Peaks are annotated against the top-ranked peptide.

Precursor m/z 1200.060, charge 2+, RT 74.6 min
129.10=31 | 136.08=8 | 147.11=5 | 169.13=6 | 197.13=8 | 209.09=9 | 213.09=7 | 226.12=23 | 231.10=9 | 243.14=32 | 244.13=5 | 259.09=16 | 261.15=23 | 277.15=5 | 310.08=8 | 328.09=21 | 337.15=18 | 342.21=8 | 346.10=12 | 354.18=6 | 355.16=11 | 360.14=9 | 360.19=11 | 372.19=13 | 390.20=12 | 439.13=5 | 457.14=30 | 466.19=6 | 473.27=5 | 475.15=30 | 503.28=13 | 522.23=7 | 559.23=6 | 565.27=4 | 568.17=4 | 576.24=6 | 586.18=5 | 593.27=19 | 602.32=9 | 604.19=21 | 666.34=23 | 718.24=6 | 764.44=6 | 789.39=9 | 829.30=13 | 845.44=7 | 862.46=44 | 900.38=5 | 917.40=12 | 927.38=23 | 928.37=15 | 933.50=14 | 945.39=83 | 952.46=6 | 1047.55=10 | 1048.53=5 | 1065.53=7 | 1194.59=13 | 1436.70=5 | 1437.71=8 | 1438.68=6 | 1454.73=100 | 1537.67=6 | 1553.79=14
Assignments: 147.11 is y1 +K, 261.15 is y2 +N, 390.20 is y3 +E, 503.28 is y4 +L, 666.34 is y5 +Y, 862.46 is y7 +PV, 933.50 is y8 +A, 1047.55 is y9 +N, 1454.73 is y12 +PYF, 1553.79 is y13 +V, 346.10 is b3 +C(pyrocam)TT, 475.15 is b4 +E, 604.19 is b5 +E, 718.24 is b6 +N, 945.39 is b8 +KV, 1537.67 is b13, 129.10 is y1-H2O, 243.14 is y2-H2O, 244.13 is y2-NH3, 372.19 is y3-H2O, 845.44 is y7-NH3, 1436.70 is y12-H2O, 1437.71 is y12-NH3, 328.09 is b3-H2O, 457.14 is b4-H2O, 586.18 is b5-H2O, 829.30 is b7-NH3, 927.38 is b8-H2O, 928.37 is b8-NH3, 917.40 is a8, 169.13 is int(VP-CO), 197.13 is int(VP), 213.09 is int(TE-H2O), 231.10 is int(TE), 259.09 is int(EE), 277.15 is int(YL), 342.21 is int(NKV), 360.14 is int(TEE), 360.19 is int(VPY), 473.27 is int(PVYL), 522.23 is int(PYFN), 593.27 is int(PYFNA), 136.08 is imm Y
Proposed peptide: C(pyrocam)TTEENKVPYFNAPVYLENK
Posterior probability: 70%
Precursor neutral mass: 2398.105 Da

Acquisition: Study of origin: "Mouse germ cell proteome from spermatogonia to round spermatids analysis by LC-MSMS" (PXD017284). Biological source: Mus musculus. The sample: material: male germ cells; fraction: fraction 3. The peptides result from digestion with trypsin. Mass spectrometer: Q Exactive HF. Fragmentation method: HCD.